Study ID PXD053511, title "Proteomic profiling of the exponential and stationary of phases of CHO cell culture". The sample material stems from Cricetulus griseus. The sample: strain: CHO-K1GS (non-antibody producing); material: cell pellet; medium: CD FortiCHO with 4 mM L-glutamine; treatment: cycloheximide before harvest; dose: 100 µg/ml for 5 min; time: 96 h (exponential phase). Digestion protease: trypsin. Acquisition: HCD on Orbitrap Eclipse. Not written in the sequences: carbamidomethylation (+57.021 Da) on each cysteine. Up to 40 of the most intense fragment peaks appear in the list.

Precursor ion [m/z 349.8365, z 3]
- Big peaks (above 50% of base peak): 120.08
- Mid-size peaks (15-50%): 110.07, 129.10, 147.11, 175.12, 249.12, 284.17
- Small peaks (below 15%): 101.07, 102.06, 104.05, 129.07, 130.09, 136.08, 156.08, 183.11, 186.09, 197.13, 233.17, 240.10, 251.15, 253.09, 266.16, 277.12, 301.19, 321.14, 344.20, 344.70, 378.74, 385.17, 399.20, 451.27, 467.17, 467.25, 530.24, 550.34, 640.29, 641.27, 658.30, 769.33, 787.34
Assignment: IFEQMDHK (prob. 99%)
PTMs: none
Theoretical neutral mass: 1046.4855 Da
Intensity explained: 73%
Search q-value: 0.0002
Neutral mass: 1046.488 Da
Peak annotations:
120.08 → immonium F
110.07 → immonium H
249.12 → internal FE-CO
129.10 → y1-H2O
284.17 → y2
147.11 → y1
266.16 → y2-H2O
130.09 → y1-NH3
641.27 → y5-NH3
233.17 → a2
530.24 → y4
787.34 → y6
658.30 → y5
253.09 → internal DH
277.12 → internal FE
640.29 → y5-H2O
385.17 → y6-H2O 2+
102.06 → immonium E
399.20 → y3
104.05 → immonium M
101.07 → immonium Q
769.33 → y6-H2O
321.14 → y5-NH3 2+